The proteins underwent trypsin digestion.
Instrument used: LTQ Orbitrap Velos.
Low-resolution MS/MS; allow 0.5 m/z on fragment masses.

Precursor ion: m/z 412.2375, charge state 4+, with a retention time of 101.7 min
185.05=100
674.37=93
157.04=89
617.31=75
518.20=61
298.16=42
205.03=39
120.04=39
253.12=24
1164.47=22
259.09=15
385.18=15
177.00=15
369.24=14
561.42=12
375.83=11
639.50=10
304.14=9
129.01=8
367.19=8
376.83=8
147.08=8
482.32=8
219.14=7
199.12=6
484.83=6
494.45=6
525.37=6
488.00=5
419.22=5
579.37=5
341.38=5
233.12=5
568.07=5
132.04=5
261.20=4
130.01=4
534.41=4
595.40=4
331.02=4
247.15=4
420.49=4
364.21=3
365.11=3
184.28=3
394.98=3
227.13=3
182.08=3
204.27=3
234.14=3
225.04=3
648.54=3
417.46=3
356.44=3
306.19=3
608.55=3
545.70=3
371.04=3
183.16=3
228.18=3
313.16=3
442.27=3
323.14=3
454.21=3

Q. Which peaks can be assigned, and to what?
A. 147.08 y1 +K, 484.83 y8 2+, 534.41 y9 2+ +V, 1164.47 y10 +P, 639.50 y11 2+ +L, 674.37 y12 2+ +A, 185.05 b2 +AL, 298.16 b3 +L, 369.24 b4 +A, 482.32 b5 +L, 579.37 b6 +P, 561.42 b6-H2O, 157.04 a2

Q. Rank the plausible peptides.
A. ALLALPVTDHAHPYK (confidence 90%)

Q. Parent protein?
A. Ubiquinol-cytochrome C reductase complex 14kD subunit family protein (CGC20_0885, A0A3S7X8N8), residues 62 to 76.

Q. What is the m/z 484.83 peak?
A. m/z 484.83 is assigned as y8 2+, that is, the last 8 residues (TDHAHPYK), charge 2+.

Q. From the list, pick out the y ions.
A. y1, y8, y9, y10, y11 and y12.

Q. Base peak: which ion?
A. The signal at m/z 185.05 is annotated b2: the first 2 residues (AL), charge 1+.